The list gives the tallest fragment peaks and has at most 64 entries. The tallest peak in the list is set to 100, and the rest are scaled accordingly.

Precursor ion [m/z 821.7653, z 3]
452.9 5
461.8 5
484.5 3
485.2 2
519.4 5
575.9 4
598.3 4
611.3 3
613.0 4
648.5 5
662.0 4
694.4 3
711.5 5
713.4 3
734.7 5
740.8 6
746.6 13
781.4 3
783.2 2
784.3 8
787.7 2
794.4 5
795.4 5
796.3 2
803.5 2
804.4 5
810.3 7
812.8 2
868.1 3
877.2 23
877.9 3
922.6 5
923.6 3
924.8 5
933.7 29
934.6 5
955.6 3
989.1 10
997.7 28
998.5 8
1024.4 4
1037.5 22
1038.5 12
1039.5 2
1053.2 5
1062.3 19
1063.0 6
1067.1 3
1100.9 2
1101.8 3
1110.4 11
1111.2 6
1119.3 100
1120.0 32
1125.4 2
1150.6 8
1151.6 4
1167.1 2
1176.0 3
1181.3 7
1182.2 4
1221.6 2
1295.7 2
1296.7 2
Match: LLNEQLTSELTAIN(+0.98)QYFLHSK, probability 0.75; LLNEQLTSELTAINQ(+0.98)YFLHSK, probability 0.15
Too few site-determining ions to place the modification firmly.
Species: Mycobacterium tuberculosis
Identified fragments (first sequence):
ion	m/z
b5	598.3
y10++	611.3
y11++	662.0
b6	711.5
y19+++	746.6
y15++	877.2
y7	922.6
y7 isotope	923.6
y16++	933.7
y17++	997.7
y8	1037.5
y8 isotope	1038.5
y18++	1062.3
y19-H2O++ or y19-NH3++	1110.4
y19++	1119.3
y9	1150.6
y9 isotope	1151.6
y10	1221.6

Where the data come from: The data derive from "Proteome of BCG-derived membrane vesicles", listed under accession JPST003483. Sample source (organism): Mycobacterium tuberculosis variant bovis BCG. Sample conditions: strain: BCG; material: membrane vesicles; extract: SDS-PAGE in-gel tryptic digest. Protease used: trypsin. MS used: LTQ Orbitrap Velos Pro. Fragment tolerance: 0.5 m/z.